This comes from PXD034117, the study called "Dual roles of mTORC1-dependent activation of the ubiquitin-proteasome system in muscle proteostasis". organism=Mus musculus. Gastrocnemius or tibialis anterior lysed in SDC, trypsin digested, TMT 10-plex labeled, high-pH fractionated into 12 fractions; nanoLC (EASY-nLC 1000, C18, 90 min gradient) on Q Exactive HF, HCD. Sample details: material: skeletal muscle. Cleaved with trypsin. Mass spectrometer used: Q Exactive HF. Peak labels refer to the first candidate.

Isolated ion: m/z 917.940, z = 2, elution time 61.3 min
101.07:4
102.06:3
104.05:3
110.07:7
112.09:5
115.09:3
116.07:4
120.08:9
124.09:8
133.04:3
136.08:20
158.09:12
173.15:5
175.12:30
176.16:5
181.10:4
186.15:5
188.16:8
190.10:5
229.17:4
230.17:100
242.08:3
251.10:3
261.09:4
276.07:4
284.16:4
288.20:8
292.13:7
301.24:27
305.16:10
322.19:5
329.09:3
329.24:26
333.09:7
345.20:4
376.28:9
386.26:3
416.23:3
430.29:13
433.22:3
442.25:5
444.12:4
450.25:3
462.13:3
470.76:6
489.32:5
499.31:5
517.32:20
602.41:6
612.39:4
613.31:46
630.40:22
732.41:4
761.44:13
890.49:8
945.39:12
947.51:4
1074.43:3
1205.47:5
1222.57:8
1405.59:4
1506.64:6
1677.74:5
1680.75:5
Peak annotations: 175.12 is y1 +R | 322.19 is y2 +F | 450.25 is y3 +Q | 613.31 is y4 +Y | 945.39 is y7 +GC[Carbamidomethyl]D | 1074.43 is y8 +E | 1205.47 is y9 +M | 1405.59 is y11 +SL | 1506.64 is y12 +T | 329.24 is b1 +[TMT6plex]-V | 430.29 is b2 +T | 517.32 is b3 +S | 630.40 is b4 +L | 761.44 is b5 +M | 890.49 is b6 +E | 947.51 is b7 +G | 1222.57 is b9 +C[Carbamidomethyl]D | 158.09 is y1-NH3 | 305.16 is y2-NH3 | 433.22 is y3-NH3 | 499.31 is b3-H2O | 612.39 is b4-H2O | 301.24 is a1 | 489.32 is a3 | 602.41 is a4 | 261.09 is ME internal | 276.07 is C[Carbamidomethyl]D internal | 292.13 is YQ internal | 333.09 is GC[Carbamidomethyl]D internal | 462.13 is EGC[Carbamidomethyl]D internal | 101.07 is immonium Q | 102.06 is immonium E | 104.05 is immonium M | 112.09 is immonium R-NH3 | 120.08 is immonium F | 133.04 is immonium C(cam) | 136.08 is immonium Y | 230.17 is tag ion
Match: [TMT6plex]-VTSLMEGC[Carbamidomethyl]DYQFR - 0.99
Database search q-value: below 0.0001; Protein: Titin (Ttn, A2ASS6); Taxon: Mus musculus; Residues whose order the peaks leave open: C8-D9